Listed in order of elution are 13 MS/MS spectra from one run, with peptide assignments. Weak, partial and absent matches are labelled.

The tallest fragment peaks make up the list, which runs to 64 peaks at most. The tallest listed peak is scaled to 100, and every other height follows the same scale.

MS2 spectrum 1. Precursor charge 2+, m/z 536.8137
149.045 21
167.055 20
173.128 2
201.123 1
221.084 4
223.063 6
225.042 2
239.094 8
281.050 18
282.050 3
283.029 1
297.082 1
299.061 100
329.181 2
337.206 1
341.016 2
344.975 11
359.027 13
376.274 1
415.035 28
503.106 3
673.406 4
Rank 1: SIQAPEAK[+229.1629]
Estimated confidence: fair
Next best: none in contention
Ions assigned:
149.045 21 ?
167.055 20 ?
173.128 2 a2
201.123 1 b2
221.084 4 ?
223.063 6 ?
225.042 2 ?
239.094 8 ?
281.050 18 ?
282.050 3 ?
283.029 1 ?
297.082 1 ?
299.061 100 ?
329.181 2 b3
337.206 1 y4++
341.016 2 ?
344.975 11 ?
359.027 13 ?
376.274 1 y1
415.035 28 ?
503.106 3 ?
673.406 4 y4

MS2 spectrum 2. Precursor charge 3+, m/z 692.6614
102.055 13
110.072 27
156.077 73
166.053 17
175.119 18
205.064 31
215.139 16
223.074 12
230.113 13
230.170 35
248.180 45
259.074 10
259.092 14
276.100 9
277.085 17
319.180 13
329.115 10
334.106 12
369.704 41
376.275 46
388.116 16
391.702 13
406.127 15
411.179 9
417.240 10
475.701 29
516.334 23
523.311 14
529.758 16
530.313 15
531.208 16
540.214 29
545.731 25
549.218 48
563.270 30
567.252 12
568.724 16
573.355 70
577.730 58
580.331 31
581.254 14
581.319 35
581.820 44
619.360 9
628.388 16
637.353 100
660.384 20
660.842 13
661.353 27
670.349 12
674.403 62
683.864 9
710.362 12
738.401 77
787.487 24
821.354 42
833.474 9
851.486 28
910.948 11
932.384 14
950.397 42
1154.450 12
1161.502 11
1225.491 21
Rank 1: [+229.1629]-DM[+31.9898]AEEEMGALTGGM[+15.9949]K[+229.1629]
Estimated confidence: tentative
Next best: [+229.1629]-DMAEEEM[+31.9898]GALTGGM[+15.9949]K[+229.1629] - speculative
The peaks do not settle the modification site.
Ions assigned, assuming the first:
102.055 13 imm. E
110.072 27 ?
156.077 73 ?
166.053 17 ?
175.119 18 ?
205.064 31 ?
215.139 16 ?
223.074 12 ?
230.113 13 ?
230.170 35 intact tag
248.180 45 ?
259.074 10 ?
259.092 14 ?
276.100 9 ?
277.085 17 ?
319.180 13 y4++
329.115 10 ?
334.106 12 ?
369.704 41 y5++
376.275 46 y1
388.116 16 ?
391.702 13 ?
406.127 15 ?
411.179 9 ?
417.240 10 y6-H2O++
475.701 29 ?
516.334 23 y3-CH4SO
523.311 14 y2
529.758 16 ?
530.313 15 ?
531.208 16 ?
540.214 29 ?
545.731 25 ?
549.218 48 ?
563.270 30 ?
567.252 12 ?
568.724 16 ?
573.355 70 y4-CH4SO
577.730 58 ?
580.331 31 y3
581.254 14 ?
581.319 35 ?
581.820 44 ?
619.360 9 ?
628.388 16 ?
637.353 100 y4
660.384 20 ?
660.842 13 ?
661.353 27 ?
670.349 12 ?
674.403 62 y5-CH4SO
683.864 9 ?
710.362 12 ?
738.401 77 y5
787.487 24 y6-CH4SO
821.354 42 ?
833.474 9 y6-H2O
851.486 28 y6
910.948 11 ?
932.384 14 ?
950.397 42 ?
1154.450 12 b8
1161.502 11 ?
1225.491 21 b9

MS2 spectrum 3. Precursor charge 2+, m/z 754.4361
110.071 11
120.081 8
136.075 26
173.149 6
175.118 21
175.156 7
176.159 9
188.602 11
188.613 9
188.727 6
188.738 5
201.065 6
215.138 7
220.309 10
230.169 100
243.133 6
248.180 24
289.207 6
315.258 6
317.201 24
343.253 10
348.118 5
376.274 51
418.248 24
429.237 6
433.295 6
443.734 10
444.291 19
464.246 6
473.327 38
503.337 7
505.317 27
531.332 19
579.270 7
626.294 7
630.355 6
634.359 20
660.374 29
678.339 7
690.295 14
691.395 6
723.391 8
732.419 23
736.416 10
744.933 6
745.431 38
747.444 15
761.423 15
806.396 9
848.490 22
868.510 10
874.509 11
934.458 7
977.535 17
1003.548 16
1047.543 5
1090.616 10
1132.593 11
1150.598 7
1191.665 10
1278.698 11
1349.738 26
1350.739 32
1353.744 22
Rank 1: [+229.1629]-STIETLEEK[+229.1629]
Estimated confidence: firm
Next best: none in contention
Ions assigned:
110.071 11 ?
120.081 8 ?
136.075 26 ?
173.149 6 ?
175.118 21 ?
175.156 7 ?
176.159 9 ?
188.602 11 ?
188.613 9 ?
188.727 6 ?
188.738 5 ?
201.065 6 ?
215.138 7 ?
220.309 10 ?
230.169 100 intact tag
243.133 6 ?
248.180 24 ?
289.207 6 a1
315.258 6 ?
317.201 24 b1
343.253 10 ?
348.118 5 ?
376.274 51 y1
418.248 24 b2
429.237 6 ?
433.295 6 ?
443.734 10 ?
444.291 19 ?
464.246 6 ?
473.327 38 ?
503.337 7 a3
505.317 27 y2
531.332 19 b3
579.270 7 ?
626.294 7 ?
630.355 6 ?
634.359 20 y3
660.374 29 b4
678.339 7 ?
690.295 14 ?
691.395 6 ?
723.391 8 ?
732.419 23 ?
736.416 10 ?
744.933 6 ?
745.431 38 precursor-H2O++
747.444 15 y4
761.423 15 b5
806.396 9 ?
848.490 22 y5
868.510 10 ?
874.509 11 b6
934.458 7 ?
977.535 17 y6
1003.548 16 b7
1047.543 5 ?
1090.616 10 y7
1132.593 11 b8
1150.598 7 ?
1191.665 10 y8
1278.698 11 ?
1349.738 26 ?
1350.739 32 ?
1353.744 22 ?

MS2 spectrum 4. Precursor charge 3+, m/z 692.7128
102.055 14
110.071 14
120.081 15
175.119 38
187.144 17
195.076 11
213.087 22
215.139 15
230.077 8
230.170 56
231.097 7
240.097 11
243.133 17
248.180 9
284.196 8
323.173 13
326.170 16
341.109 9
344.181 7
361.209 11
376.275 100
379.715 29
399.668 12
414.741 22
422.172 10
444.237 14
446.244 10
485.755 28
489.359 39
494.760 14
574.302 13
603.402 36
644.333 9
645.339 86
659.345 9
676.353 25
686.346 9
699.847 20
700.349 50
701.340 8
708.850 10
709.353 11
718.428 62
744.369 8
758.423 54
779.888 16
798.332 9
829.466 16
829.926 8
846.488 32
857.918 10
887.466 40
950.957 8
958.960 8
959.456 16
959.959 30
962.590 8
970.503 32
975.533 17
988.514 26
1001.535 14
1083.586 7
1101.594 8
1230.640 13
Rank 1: [+229.1629]-TDQAIETLEQN[+0.9840]NIK[+229.1629]
Estimated confidence: good
Next best: none in contention
Ions assigned:
102.055 14 imm. E
110.071 14 ?
120.081 15 ?
175.119 38 ?
187.144 17 int TL-CO
195.076 11 ?
213.087 22 int ET-H2O
215.139 15 int TL
230.077 8 int N[+0.9840]N
230.170 56 intact tag
231.097 7 int ET
240.097 11 ?
243.133 17 int IE
248.180 9 ?
284.196 8 ?
323.173 13 ?
326.170 16 int IET-H2O
341.109 9 ?
344.181 7 int IET
361.209 11 ?
376.275 100 y1
379.715 29 ?
399.668 12 ?
414.741 22 ?
422.172 10 ?
444.237 14 ?
446.244 10 b2
485.755 28 ?
489.359 39 y2
494.760 14 ?
574.302 13 b3
603.402 36 y3
644.333 9 ?
645.339 86 b4
659.345 9 ?
676.353 25 ?
686.346 9 ?
699.847 20 ?
700.349 50 ?
701.340 8 ?
708.850 10 ?
709.353 11 ?
718.428 62 y4
744.369 8 ?
758.423 54 b5
779.888 16 ?
798.332 9 ?
829.466 16 y5-NH3
829.926 8 ?
846.488 32 y5
857.918 10 ?
887.466 40 b6
950.957 8 ?
958.960 8 ?
959.456 16 ?
959.959 30 ?
962.590 8 ?
970.503 32 b7-H2O
975.533 17 y6
988.514 26 b7
1001.535 14 ?
1083.586 7 b8-H2O
1101.594 8 b8
1230.640 13 b9

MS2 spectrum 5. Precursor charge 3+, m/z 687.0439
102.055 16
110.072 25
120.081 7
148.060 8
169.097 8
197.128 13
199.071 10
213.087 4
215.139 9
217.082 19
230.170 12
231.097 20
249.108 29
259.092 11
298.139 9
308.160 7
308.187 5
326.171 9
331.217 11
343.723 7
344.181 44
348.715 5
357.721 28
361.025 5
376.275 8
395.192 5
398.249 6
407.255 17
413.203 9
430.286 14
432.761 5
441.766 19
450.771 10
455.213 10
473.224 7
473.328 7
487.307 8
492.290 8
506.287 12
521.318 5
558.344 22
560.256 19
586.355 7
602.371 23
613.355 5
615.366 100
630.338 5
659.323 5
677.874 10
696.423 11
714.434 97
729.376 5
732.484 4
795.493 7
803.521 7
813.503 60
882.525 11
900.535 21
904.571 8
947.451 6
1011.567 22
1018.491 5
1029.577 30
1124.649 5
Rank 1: [+229.1629]-ILYIATHAN[+0.9840]DDPEK[+229.1629]
Estimated confidence: fair
Next best: none in contention
Ions assigned:
102.055 16 imm. E
110.072 25 imm. H
120.081 7 ?
148.060 8 ?
169.097 8 ?
197.128 13 ?
199.071 10 ?
213.087 4 ?
215.139 9 ?
217.082 19 ?
230.170 12 intact tag
231.097 20 ?
249.108 29 ?
259.092 11 ?
298.139 9 ?
308.160 7 ?
308.187 5 ?
326.171 9 ?
331.217 11 ?
343.723 7 ?
344.181 44 ?
348.715 5 ?
357.721 28 ?
361.025 5 ?
376.275 8 y1
395.192 5 ?
398.249 6 ?
407.255 17 ?
413.203 9 ?
430.286 14 ?
432.761 5 ?
441.766 19 ?
450.771 10 ?
455.213 10 ?
473.224 7 ?
473.328 7 ?
487.307 8 y2-H2O
492.290 8 ?
506.287 12 ?
521.318 5 b7++
558.344 22 ?
560.256 19 ?
586.355 7 ?
602.371 23 y3
613.355 5 ?
615.366 100 ?
630.338 5 ?
659.323 5 ?
677.874 10 ?
696.423 11 ?
714.434 97 ?
729.376 5 b11++
732.484 4 b4
795.493 7 ?
803.521 7 b5
813.503 60 ?
882.525 11 ?
900.535 21 ?
904.571 8 b6
947.451 6 y6
1011.567 22 ?
1018.491 5 y7
1029.577 30 ?
1124.649 5 ?

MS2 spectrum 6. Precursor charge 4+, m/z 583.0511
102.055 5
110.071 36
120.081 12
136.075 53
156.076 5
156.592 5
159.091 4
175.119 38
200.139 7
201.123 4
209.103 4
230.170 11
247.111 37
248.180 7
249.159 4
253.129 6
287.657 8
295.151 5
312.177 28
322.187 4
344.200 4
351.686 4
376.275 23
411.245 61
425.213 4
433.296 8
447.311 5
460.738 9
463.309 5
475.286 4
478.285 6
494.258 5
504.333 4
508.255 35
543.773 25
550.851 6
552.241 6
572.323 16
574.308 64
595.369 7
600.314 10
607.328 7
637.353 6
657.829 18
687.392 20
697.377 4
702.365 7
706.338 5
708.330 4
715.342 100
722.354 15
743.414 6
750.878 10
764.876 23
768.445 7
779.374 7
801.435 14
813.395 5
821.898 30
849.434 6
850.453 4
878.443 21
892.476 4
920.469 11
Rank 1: [+229.1629]-TFEN[+0.9840]GVHALDDVNLYVHR
Estimated confidence: firm
Next best: none in contention
Ions assigned:
102.055 5 imm. E
110.071 36 imm. H
120.081 12 imm. F
136.075 53 imm. Y
156.076 5 ?
156.592 5 y2++
159.091 4 ?
175.119 38 y1
200.139 7 ?
201.123 4 ?
209.103 4 int HA
230.170 11 intact tag
247.111 37 ?
248.180 7 ?
249.159 4 ?
253.129 6 ?
287.657 8 y4++
295.151 5 y2-NH3
312.177 28 y2
322.187 4 int HAL
344.200 4 y5++
351.686 4 ?
376.275 23 ?
411.245 61 y3
425.213 4 ?
433.296 8 ?
447.311 5 ?
460.738 9 ?
463.309 5 ?
475.286 4 ?
478.285 6 b2
494.258 5 ?
504.333 4 ?
508.255 35 b7++
543.773 25 b8++
550.851 6 ?
552.241 6 ?
572.323 16 ?
574.308 64 y4
595.369 7 ?
600.314 10 b9++
607.328 7 b3
637.353 6 ?
657.829 18 b10++
687.392 20 y5
697.377 4 ?
702.365 7 ?
706.338 5 b11-H2O++
708.330 4 ?
715.342 100 b11++
722.354 15 b4
743.414 6 ?
750.878 10 ?
764.876 23 b12++
768.445 7 ?
779.374 7 b5
801.435 14 y6
813.395 5 ?
821.898 30 b13++
849.434 6 ?
850.453 4 a6
878.443 21 b6
892.476 4 ?
920.469 11 ?

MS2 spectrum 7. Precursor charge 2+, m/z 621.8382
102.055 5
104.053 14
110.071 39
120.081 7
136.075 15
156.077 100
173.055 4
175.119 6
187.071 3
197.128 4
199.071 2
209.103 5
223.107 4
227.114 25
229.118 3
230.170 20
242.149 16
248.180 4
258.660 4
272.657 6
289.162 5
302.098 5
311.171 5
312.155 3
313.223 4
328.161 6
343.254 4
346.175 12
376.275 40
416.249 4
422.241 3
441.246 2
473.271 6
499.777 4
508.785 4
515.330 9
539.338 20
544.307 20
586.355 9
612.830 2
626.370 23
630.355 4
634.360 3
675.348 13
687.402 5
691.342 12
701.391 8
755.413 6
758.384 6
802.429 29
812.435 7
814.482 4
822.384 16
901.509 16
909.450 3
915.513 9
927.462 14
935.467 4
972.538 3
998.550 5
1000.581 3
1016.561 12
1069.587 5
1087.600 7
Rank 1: [+229.1629]-GWITDLTAH
Estimated confidence: firm
Next best: none in contention
Ions assigned:
102.055 5 ?
104.053 14 ?
110.071 39 imm. H
120.081 7 ?
136.075 15 ?
156.077 100 y1
173.055 4 ?
175.119 6 ?
187.071 3 ?
197.128 4 ?
199.071 2 ?
209.103 5 y2-H2O
223.107 4 ?
227.114 25 y2
229.118 3 ?
230.170 20 intact tag
242.149 16 ?
248.180 4 ?
258.660 4 ?
272.657 6 ?
289.162 5 ?
302.098 5 ?
311.171 5 ?
312.155 3 ?
313.223 4 ?
328.161 6 y3
343.254 4 ?
346.175 12 ?
376.275 40 ?
416.249 4 ?
422.241 3 ?
441.246 2 y4
473.271 6 b2
499.777 4 ?
508.785 4 ?
515.330 9 ?
539.338 20 ?
544.307 20 ?
586.355 9 b3
612.830 2 precursor-H2O++
626.370 23 ?
630.355 4 ?
634.360 3 ?
675.348 13 ?
687.402 5 b4
691.342 12 ?
701.391 8 ?
755.413 6 ?
758.384 6 ?
802.429 29 b5
812.435 7 ?
814.482 4 ?
822.384 16 ?
901.509 16 ?
909.450 3 ?
915.513 9 b6
927.462 14 ?
935.467 4 ?
972.538 3 ?
998.550 5 b7-H2O
1000.581 3 ?
1016.561 12 b7
1069.587 5 b8-H2O
1087.600 7 b8

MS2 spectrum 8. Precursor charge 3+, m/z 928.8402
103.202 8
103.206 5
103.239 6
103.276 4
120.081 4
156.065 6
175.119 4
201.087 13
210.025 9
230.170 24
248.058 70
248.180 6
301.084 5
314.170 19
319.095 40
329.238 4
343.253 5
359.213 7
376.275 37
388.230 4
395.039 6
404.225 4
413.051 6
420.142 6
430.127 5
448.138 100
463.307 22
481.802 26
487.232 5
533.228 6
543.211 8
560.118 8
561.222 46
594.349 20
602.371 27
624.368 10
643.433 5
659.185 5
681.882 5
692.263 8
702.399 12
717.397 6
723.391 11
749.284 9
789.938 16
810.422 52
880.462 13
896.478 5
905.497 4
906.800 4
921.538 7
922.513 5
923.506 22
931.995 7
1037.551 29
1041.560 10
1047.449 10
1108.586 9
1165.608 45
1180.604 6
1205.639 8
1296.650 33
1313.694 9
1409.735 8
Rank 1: [+229.1629]-GIGHVLDGTNLDDLGDYRPGLK[+229.1629] selected as M+1
Estimated confidence: fair
Next best: none in contention
Ions assigned:
103.202 8 ?
103.206 5 ?
103.239 6 ?
103.276 4 ?
120.081 4 ?
156.065 6 ?
175.119 4 ?
201.087 13 ?
210.025 9 ?
230.170 24 intact tag
248.058 70 ?
248.180 6 ?
301.084 5 ?
314.170 19 ?
319.095 40 ?
329.238 4 ?
343.253 5 ?
359.213 7 ?
376.275 37 y1
388.230 4 ?
395.039 6 ?
404.225 4 ?
413.051 6 ?
420.142 6 ?
430.127 5 ?
448.138 100 ?
463.307 22 ?
481.802 26 y6++
487.232 5 ?
533.228 6 ?
543.211 8 ?
560.118 8 ?
561.222 46 ?
594.349 20 ?
602.371 27 ?
624.368 10 y9++
643.433 5 y4
659.185 5 ?
681.882 5 y10++
692.263 8 ?
702.399 12 ?
717.397 6 ?
723.391 11 ?
749.284 9 ?
789.938 16 ?
810.422 52 ?
880.462 13 ?
896.478 5 ?
905.497 4 ?
906.800 4 ?
921.538 7 b7
922.513 5 ?
923.506 22 ?
931.995 7 y15++
1037.551 29 ?
1041.560 10 ?
1047.449 10 ?
1108.586 9 ?
1165.608 45 ?
1180.604 6 ?
1205.639 8 ?
1296.650 33 ?
1313.694 9 ?
1409.735 8 ?

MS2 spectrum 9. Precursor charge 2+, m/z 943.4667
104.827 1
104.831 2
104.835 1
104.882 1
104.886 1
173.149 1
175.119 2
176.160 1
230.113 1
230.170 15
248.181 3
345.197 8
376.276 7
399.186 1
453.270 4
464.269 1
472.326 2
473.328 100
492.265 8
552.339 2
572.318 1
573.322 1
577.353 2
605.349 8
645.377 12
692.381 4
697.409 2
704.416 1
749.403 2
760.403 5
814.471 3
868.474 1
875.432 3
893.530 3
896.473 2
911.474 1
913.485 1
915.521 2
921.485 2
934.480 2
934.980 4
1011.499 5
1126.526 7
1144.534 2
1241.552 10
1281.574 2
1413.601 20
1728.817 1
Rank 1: [+229.1629]-DFLSGFDDN[+0.9840]GDPK[+229.1629]
Estimated confidence: firm
Next best: none in contention
Ions assigned:
104.827 1 ?
104.831 2 ?
104.835 1 ?
104.882 1 ?
104.886 1 ?
173.149 1 ?
175.119 2 ?
176.160 1 ?
230.113 1 ?
230.170 15 intact tag
248.181 3 ?
345.197 8 b1
376.276 7 y1
399.186 1 ?
453.270 4 ?
464.269 1 a2
472.326 2 ?
473.328 100 y2
492.265 8 b2
552.339 2 ?
572.318 1 ?
573.322 1 ?
577.353 2 a3
605.349 8 b3
645.377 12 y4
692.381 4 b4
697.409 2 ?
704.416 1 ?
749.403 2 b5
760.403 5 y5
814.471 3 ?
868.474 1 a6
875.432 3 y6
893.530 3 ?
896.473 2 b6
911.474 1 ?
913.485 1 ?
915.521 2 ?
921.485 2 ?
934.480 2 ?
934.980 4 ?
1011.499 5 b7
1126.526 7 b8
1144.534 2 ?
1241.552 10 b9
1281.574 2 y10
1413.601 20 b11
1728.817 1 ?

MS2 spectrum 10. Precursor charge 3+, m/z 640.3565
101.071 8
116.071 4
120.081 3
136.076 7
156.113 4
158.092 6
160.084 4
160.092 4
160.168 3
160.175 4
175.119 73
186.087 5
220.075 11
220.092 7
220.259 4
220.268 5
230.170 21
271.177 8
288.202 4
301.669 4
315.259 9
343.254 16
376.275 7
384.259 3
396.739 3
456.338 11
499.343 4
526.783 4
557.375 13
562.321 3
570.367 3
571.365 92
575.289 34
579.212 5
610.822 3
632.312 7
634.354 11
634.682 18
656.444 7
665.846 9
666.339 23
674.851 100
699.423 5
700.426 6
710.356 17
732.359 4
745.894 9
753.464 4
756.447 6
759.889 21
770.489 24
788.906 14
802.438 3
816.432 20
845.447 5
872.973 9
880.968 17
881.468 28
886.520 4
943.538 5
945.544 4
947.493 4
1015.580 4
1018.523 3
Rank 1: [+229.1629]-ILDQGQAGDNVGVLLR plus a sodium ion in place of a proton (+21.982 Da), site not determined
Estimated confidence: good
Next best: none in contention
Ions assigned:
101.071 8 imm. Q
116.071 4 ?
120.081 3 ?
136.076 7 ?
156.113 4 ?
158.092 6 y1-NH3
160.084 4 ?
160.092 4 ?
160.168 3 ?
160.175 4 ?
175.119 73 y1
186.087 5 int QG
220.075 11 ?
220.092 7 ?
220.259 4 ?
220.268 5 ?
230.170 21 intact tag
271.177 8 y2-NH3
288.202 4 y2
301.669 4 ?
315.259 9 a1
343.254 16 b1
376.275 7 ?
384.259 3 y3-NH3
396.739 3 ?
456.338 11 b2
499.343 4 ?
526.783 4 ?
557.375 13 y5
562.321 3 ?
570.367 3 ?
571.365 92 b3
575.289 34 ?
579.212 5 ?
610.822 3 y12++
632.312 7 ?
634.354 11 precursor-H2O+++
634.682 18 precursor-NH3+++
656.444 7 y6
665.846 9 y13-H2O++
666.339 23 y13-NH3++
674.851 100 y13++
699.423 5 b4
700.426 6 ?
710.356 17 ?
732.359 4 y14++
745.894 9 ?
753.464 4 y7-NH3
756.447 6 b5
759.889 21 ?
770.489 24 y7
788.906 14 y15++
802.438 3 ?
816.432 20 ?
845.447 5 ?
872.973 9 ?
880.968 17 ?
881.468 28 ?
886.520 4 ?
943.538 5 ?
945.544 4 ?
947.493 4 y9-NH3
1015.580 4 ?
1018.523 3 y10-NH3

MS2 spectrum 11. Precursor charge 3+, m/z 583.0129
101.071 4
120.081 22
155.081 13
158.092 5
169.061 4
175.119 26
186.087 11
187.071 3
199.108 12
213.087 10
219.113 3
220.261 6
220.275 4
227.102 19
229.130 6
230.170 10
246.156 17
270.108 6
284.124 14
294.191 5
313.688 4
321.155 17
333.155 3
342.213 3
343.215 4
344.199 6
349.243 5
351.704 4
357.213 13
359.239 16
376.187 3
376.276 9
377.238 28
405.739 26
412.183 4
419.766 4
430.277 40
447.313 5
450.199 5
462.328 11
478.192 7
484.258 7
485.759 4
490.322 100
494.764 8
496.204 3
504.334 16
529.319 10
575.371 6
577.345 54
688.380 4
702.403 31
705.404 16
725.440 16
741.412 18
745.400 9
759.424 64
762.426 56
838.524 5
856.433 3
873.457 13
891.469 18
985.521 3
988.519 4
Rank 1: [+229.1629]-EAVPVIFDAAGAK[+229.1629] selected as M+1
Estimated confidence: good
Next best: none in contention
Ions assigned:
101.071 4 ?
120.081 22 imm. F
155.081 13 ?
158.092 5 ?
169.061 4 ?
175.119 26 ?
186.087 11 ?
187.071 3 ?
199.108 12 ?
213.087 10 ?
219.113 3 ?
220.261 6 ?
220.275 4 ?
227.102 19 ?
229.130 6 ?
230.170 10 intact tag
246.156 17 ?
270.108 6 ?
284.124 14 ?
294.191 5 ?
313.688 4 ?
321.155 17 ?
333.155 3 ?
342.213 3 ?
343.215 4 ?
344.199 6 ?
349.243 5 ?
351.704 4 ?
357.213 13 ?
359.239 16 ?
376.187 3 ?
376.276 9 y1
377.238 28 ?
405.739 26 ?
412.183 4 ?
419.766 4 ?
430.277 40 ?
447.313 5 y2
450.199 5 ?
462.328 11 ?
478.192 7 ?
484.258 7 ?
485.759 4 ?
490.322 100 ?
494.764 8 ?
496.204 3 ?
504.334 16 y3
529.319 10 b3
575.371 6 y4
577.345 54 ?
688.380 4 ?
702.403 31 ?
705.404 16 ?
725.440 16 b5
741.412 18 ?
745.400 9 ?
759.424 64 ?
762.426 56 ?
838.524 5 b6
856.433 3 ?
873.457 13 ?
891.469 18 ?
985.521 3 ?
988.519 4 ?

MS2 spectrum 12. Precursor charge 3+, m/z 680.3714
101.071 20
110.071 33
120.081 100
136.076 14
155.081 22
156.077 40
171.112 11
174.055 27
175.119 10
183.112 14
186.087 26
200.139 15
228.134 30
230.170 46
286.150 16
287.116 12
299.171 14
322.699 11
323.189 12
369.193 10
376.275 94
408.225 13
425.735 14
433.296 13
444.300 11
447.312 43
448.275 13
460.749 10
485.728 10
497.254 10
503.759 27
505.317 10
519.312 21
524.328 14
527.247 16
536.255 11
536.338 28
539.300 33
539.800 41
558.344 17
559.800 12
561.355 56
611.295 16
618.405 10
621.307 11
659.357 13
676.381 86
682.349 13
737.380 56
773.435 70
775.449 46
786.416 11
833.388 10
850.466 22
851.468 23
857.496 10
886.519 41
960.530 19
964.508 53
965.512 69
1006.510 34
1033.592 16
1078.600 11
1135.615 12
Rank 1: [+229.1629]-TLNSQIFPGIQGGPLMH
Estimated confidence: firm
Next best: none in contention
Ions assigned:
101.071 20 imm. Q
110.071 33 imm. H
120.081 100 imm. F
136.076 14 ?
155.081 22 ?
156.077 40 y1
171.112 11 ?
174.055 27 ?
175.119 10 ?
183.112 14 ?
186.087 26 ?
200.139 15 ?
228.134 30 ?
230.170 46 intact tag
286.150 16 ?
287.116 12 y2
299.171 14 int GIQ
322.699 11 ?
323.189 12 ?
369.193 10 ?
376.275 94 ?
408.225 13 ?
425.735 14 ?
433.296 13 ?
444.300 11 b2
447.312 43 ?
448.275 13 ?
460.749 10 ?
485.728 10 ?
497.254 10 y4
503.759 27 y10++
505.317 10 ?
519.312 21 ?
524.328 14 ?
527.247 16 ?
536.255 11 ?
536.338 28 ?
539.300 33 ?
539.800 41 ?
558.344 17 b3
559.800 12 ?
561.355 56 ?
611.295 16 y6
618.405 10 ?
621.307 11 ?
659.357 13 ?
676.381 86 ?
682.349 13 ?
737.380 56 ?
773.435 70 b5
775.449 46 ?
786.416 11 ?
833.388 10 ?
850.466 22 ?
851.468 23 ?
857.496 10 ?
886.519 41 b6
960.530 19 ?
964.508 53 ?
965.512 69 ?
1006.510 34 y10
1033.592 16 b7
1078.600 11 ?
1135.615 12 ?

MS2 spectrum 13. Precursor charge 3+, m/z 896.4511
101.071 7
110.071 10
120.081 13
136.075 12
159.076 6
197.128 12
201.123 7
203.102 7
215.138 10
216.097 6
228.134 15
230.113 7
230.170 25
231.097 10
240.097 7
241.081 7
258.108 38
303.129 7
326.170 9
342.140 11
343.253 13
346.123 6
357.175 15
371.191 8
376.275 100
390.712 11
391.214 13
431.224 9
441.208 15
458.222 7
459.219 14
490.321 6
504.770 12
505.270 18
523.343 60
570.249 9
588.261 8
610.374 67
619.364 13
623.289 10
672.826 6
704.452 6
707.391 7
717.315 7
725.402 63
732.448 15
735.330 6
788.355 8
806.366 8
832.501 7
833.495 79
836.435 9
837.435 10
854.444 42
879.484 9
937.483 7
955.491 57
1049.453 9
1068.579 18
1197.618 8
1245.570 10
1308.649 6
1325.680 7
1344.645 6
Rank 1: SAGSGVEFAGGELTVQELTEDSFK[+229.1629]
Estimated confidence: firm
Next best: none in contention
Ions assigned:
101.071 7 imm. Q
110.071 10 ?
120.081 13 imm. F
136.075 12 ?
159.076 6 b2
197.128 12 int LT-H2O
201.123 7 int TV
203.102 7 int TE-CO
215.138 10 int LT
216.097 6 b3
228.134 15 int VQ
230.113 7 int QE-CO
230.170 25 intact tag
231.097 10 int TE
240.097 7 int QE-H2O
241.081 7 ?
258.108 38 int QE
303.129 7 b4
326.170 9 ?
342.140 11 b5-H2O
343.253 13 ?
346.123 6 int TED
357.175 15 int VQE
371.191 8 int QEL
376.275 100 y1
390.712 11 ?
391.214 13 ?
431.224 9 a6
441.208 15 b6-H2O
458.222 7 int TVQE
459.219 14 b6
490.321 6 ?
504.770 12 ?
505.270 18 ?
523.343 60 y2
570.249 9 b7-H2O
588.261 8 b7
610.374 67 y3
619.364 13 ?
623.289 10 ?
672.826 6 ?
704.452 6 ?
707.391 7 y4-H2O
717.315 7 b8-H2O
725.402 63 y4
732.448 15 ?
735.330 6 b8
788.355 8 b9-H2O
806.366 8 b9
832.501 7 ?
833.495 79 ?
836.435 9 y5-H2O
837.435 10 y5-H2O isotope
854.444 42 y5
879.484 9 ?
937.483 7 y6-H2O
955.491 57 y6
1049.453 9 b12
1068.579 18 y7
1197.618 8 y8
1245.570 10 b14-H2O
1308.649 6 y9-NH3
1325.680 7 y9
1344.645 6 b15-H2O

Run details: Sampled organism(s): Oceanidesulfovibrio marinus. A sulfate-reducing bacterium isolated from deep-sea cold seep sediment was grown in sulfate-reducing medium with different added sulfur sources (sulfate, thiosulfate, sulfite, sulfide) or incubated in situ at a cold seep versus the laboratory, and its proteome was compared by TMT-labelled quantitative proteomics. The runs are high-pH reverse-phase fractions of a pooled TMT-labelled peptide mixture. The protease used was trypsin. MS/MS on Q Exactive Plus, fragmentation by HCD.